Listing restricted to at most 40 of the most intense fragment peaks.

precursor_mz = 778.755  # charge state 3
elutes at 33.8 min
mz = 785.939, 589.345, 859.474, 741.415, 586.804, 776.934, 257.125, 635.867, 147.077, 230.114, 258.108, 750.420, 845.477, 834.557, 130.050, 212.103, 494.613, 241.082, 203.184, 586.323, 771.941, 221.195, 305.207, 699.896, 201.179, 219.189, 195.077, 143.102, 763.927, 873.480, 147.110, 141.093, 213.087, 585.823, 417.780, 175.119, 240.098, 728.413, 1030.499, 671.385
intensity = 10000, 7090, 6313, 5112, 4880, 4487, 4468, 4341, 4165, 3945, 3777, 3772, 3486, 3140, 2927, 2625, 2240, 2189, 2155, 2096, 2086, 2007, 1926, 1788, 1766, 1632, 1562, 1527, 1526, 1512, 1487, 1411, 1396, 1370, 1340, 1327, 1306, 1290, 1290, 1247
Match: (+304.21)-PK(+304.21)PHSDAGTAFIQTQQ
P(correct): 99%
Modified residues: an iTRAQ 8-plex tag on the N-terminus and an iTRAQ 8-plex tag on K2; Chemical formula: C89[13C]14H164N28[15N]2O31; Explained intensity: 56%; Backbone bonds with an ion: 8 of 15; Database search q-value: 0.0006; Cleavage: one end was not made by the enzyme; Stretches of unproven order: P1-K2, P3-D6, I12-Q15
Peak assignments:
785.939	b10 2+
859.474	b11 2+
741.415	b9-H2O 2+
776.934	b10-H2O 2+
257.125	y2-H2O
635.867	b6 2+
147.077	y1
230.114	int. QT
258.108	y2-NH3
750.420	b9 2+
834.557	b2
130.050	y1-NH3
212.103	int. QT-H2O
699.896	b8 2+
417.780	b2 2+
671.385	b7 2+

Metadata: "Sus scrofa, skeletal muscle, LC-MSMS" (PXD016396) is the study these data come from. Sample origin: Sus scrofa domesticus. Sample conditions: run type: fraction series; strain: Duroc x Landrace x Large White crossbred; material: longissimus dorsi skeletal muscle; multiplexed diets: control (1.31% lysine), lysine deficiency (0.83% lysine), lysine rescue, pooled reference; fraction: 14. The sample was digested using trypsin. Acquisition details: instrument Orbitrap Fusion, fragmentation HCD.